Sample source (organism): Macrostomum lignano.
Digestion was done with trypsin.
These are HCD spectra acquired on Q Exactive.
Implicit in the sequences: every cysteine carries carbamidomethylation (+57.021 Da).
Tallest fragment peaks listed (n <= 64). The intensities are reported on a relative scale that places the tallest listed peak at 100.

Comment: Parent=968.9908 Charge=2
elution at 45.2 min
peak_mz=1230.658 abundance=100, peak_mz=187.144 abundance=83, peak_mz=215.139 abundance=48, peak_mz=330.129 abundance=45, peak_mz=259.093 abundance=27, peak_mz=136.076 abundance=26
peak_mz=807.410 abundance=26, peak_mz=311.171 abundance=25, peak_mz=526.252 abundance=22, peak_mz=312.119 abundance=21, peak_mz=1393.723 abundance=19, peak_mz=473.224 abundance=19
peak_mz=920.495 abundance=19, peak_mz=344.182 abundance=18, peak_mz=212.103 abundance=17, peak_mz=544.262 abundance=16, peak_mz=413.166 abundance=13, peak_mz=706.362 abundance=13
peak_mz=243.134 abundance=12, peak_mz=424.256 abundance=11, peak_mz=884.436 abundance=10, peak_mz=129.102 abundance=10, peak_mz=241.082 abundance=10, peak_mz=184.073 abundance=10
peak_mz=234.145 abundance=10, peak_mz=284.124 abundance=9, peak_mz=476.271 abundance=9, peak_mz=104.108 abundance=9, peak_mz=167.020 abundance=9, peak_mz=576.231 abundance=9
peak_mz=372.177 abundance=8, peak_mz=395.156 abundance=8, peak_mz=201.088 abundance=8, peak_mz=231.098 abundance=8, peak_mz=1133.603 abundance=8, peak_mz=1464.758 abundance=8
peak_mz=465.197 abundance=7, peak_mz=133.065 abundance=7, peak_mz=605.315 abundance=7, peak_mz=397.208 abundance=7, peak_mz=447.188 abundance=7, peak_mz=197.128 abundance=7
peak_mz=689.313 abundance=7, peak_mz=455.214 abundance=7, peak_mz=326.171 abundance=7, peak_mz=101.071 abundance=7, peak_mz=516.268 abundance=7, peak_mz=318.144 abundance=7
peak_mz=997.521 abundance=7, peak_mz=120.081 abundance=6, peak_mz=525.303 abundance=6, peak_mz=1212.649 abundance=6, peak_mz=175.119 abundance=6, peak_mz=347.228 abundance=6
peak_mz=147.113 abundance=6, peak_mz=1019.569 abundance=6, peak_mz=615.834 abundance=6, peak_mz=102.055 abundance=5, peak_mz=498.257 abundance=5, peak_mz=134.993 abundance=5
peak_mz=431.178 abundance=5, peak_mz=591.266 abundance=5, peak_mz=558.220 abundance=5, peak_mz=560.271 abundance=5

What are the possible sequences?
1. TIEEAYPNVLTTEELSK, secure, 99%

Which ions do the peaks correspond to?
{"y11": 1230.66, "a2": 187.14, "b2": 215.14, "int. EEA": 330.13, "int. EE": 259.09, "imm(Y)": 136.08, "y7": 807.41, "int. PNV": 311.17, "b5-H2O": 526.25, "int. EEA-H2O": 312.12, "y12": 1393.72, "b4": 473.22, "y8": 920.50, "b3": 344.18, "int. PN": 212.10, "b5": 544.26, "y6": 706.36, "int. IE": 243.13, "int. PNVL": 424.26, "y1-H2O": 129.10, "int. EE-H2O": 241.08, "y2": 234.15, "y4": 476.27, "int. IEE": 372.18, "int. EA": 201.09, "int. TE": 231.10, "y10": 1133.60, "y13": 1464.76, "y5": 605.32, "b2-H2O": 197.13, "b6-H2O": 689.31, "b4-H2O": 455.21, "b3-H2O": 326.17, "a5": 516.27, "int. PNVLT": 525.30, "y11-H2O": 1212.65, "y3": 347.23, "y1": 147.11, "y9": 1019.57, "y11²⁺": 615.83, "imm(E)": 102.06}

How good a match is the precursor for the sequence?
Expected m/z 968.9911; deviation -0.3 ppm.